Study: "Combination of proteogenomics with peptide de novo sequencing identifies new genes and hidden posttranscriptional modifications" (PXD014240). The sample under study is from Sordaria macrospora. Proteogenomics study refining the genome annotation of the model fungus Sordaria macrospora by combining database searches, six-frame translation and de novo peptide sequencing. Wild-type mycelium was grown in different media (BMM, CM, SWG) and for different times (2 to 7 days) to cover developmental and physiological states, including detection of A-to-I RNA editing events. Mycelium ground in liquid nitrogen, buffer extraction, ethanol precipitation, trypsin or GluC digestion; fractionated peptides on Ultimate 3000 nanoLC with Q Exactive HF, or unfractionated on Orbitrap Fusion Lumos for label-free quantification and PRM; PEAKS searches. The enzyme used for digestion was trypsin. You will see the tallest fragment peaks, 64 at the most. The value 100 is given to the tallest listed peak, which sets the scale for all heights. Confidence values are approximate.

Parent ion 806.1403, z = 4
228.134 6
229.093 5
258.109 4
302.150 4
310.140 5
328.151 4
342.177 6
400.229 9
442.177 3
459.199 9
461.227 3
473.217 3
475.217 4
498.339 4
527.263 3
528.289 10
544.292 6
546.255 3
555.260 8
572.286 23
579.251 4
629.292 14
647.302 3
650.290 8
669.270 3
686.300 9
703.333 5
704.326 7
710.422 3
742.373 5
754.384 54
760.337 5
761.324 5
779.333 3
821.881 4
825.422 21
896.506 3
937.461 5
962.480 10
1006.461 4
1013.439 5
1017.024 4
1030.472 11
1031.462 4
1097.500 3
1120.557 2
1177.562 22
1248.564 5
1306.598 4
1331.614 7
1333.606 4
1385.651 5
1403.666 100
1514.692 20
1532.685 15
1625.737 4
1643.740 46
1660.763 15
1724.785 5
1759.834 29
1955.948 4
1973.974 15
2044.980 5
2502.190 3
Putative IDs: {"MVNNIMPTEFATLVQEPEGGTHAPEGAPQR": "confident"}
Backbone bonds with an ion: 17 of 29
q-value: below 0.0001
Source protein: Uncharacterized protein (SMACR_08539, A0A8S9A026)
Position in protein: 1-30
Taxon: Sordaria macrospora
Assignments: 228.134 internal NI, 229.093 internal NN, 258.109 internal QE, 310.140 internal PTE-H2O, 328.151 internal PTE, 342.177 internal NNI, 400.229 y(3), 442.177 b(4)-NH3, 459.199 b(4), 473.217 internal NNIM, 475.217 internal PTEF, 528.289 y(5), 544.292 a(5), 546.255 internal PTEFA, 555.260 b(5)-NH3, 572.286 b(5), 579.251 internal PEGGTH, 647.302 internal PTEFAT, 686.300 b(6)-NH3, 703.333 b(6), 754.384 y(7), 821.881 y(16)-H2O(2+), 825.422 y(8), 962.480 y(9), 1013.439 b(9)-NH3, 1030.472 b(9), 1120.557 y(11), 1177.562 y(12), 1248.564 b(11), 1306.598 y(13), 1331.614 b(12)-H2O, 1385.651 y(14)-H2O, 1403.666 y(14), 1514.692 y(15)-H2O, 1532.685 y(15), 1643.740 y(16)-NH3, 1660.763 y(16), 1759.834 y(17), 1955.948 y(19)-H2O, 1973.974 y(19), 2044.980 b(18), 2502.190 y(24)-NH3